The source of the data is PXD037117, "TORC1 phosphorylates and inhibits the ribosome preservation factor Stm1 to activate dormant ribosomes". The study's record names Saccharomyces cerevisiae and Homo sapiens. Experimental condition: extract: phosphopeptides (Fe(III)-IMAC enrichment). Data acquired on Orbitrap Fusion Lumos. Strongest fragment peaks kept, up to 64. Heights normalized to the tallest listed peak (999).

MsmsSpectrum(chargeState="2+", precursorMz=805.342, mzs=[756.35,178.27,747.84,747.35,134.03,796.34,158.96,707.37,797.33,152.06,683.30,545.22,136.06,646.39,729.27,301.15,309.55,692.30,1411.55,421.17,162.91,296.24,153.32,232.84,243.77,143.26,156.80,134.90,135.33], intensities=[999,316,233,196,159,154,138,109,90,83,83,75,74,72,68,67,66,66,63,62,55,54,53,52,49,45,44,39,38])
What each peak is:
* 646.39 = y5
* 301.15 = b3
* 545.22 = b5
* 692.30 = y12-98^2
* 729.27 = b7-98
* 683.30 = b12-98^2
* 756.35 = prec-98^2
* 796.34 = prec-18^2
Best candidate: KGDEDS[Phospho]DHELKEK (secure)
PTMs: phosphorylation on S6 | Explained intensity: 44% | Precursor neutral mass: 1608.669 Da | Order not shown by the fragments: K1-D3, E4-D5, S6-H8, E9-K13